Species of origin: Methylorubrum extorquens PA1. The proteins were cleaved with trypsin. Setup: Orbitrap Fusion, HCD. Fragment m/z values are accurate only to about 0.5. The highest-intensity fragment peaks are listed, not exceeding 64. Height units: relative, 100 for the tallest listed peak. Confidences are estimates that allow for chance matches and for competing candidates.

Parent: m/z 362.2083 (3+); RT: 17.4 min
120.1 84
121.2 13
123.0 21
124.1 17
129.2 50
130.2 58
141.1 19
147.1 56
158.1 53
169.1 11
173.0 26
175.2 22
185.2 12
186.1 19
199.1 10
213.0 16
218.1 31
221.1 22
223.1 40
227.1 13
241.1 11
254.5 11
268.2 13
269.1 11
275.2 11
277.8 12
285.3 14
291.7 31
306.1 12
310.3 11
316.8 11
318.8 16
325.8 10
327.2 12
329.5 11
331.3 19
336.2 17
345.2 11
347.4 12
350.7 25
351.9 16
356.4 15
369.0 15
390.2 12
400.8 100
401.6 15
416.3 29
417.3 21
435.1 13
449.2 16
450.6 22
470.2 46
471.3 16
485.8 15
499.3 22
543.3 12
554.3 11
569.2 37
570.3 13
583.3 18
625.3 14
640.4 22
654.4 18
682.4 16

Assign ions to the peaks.
- 147.1: y1 +K
- 218.1: y2 +A
- 331.3: y3 +L
- 543.3: y5 +PD
- 400.8: y7^2 +TR
- 450.6: y8^2 +V
- 485.8: y9^2 +A
- 186.1: b2 +NA
- 285.3: b3 +V
- 470.2: b9^2
- 129.2: y1-18
- 158.1: a2
- 356.4: prec-18^3

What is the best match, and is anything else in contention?
NAVTRPDLAK (high, 99%)

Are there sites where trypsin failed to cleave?
Missed cleavages: none.